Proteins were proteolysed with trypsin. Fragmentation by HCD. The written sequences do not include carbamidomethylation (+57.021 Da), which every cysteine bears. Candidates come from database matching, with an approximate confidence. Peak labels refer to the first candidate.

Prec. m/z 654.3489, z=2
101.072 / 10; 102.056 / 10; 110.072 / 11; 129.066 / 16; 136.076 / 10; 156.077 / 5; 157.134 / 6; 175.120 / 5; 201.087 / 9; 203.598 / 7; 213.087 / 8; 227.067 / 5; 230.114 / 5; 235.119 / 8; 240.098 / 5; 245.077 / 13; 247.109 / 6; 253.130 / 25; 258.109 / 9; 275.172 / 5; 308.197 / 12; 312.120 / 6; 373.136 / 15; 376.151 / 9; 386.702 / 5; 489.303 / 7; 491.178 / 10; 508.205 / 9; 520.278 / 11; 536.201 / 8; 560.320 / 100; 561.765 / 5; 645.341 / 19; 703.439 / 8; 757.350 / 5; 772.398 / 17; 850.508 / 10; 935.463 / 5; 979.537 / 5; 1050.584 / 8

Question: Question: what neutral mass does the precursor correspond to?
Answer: Multiplying (m/z − 1.00728) by 2 gives a neutral mass of 1306.683 Da.

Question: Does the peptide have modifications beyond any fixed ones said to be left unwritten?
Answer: Negative.

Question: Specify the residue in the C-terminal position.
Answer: Lysine, K.

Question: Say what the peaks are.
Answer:
mz,ion
101.07,a1
102.06,imm. E
230.11,a2
240.10,b2-18
258.11,b2
275.17,y2
312.12,b3-17
489.30,y4
645.34,prec-18(2+)
703.44,y6
850.51,y7
1050.58,y9

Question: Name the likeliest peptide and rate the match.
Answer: QEAEFTLTIQK [99%]

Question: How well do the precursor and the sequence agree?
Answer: Using the theoretical m/z of 654.3457, one obtains an error of +4.9 ppm.

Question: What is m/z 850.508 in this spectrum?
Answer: The peak at m/z 850.508 belongs to y7, i.e. the last 7 residues (FTLTIQK), charge 1+.

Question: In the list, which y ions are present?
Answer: y2, y4, y6, y7 and y9.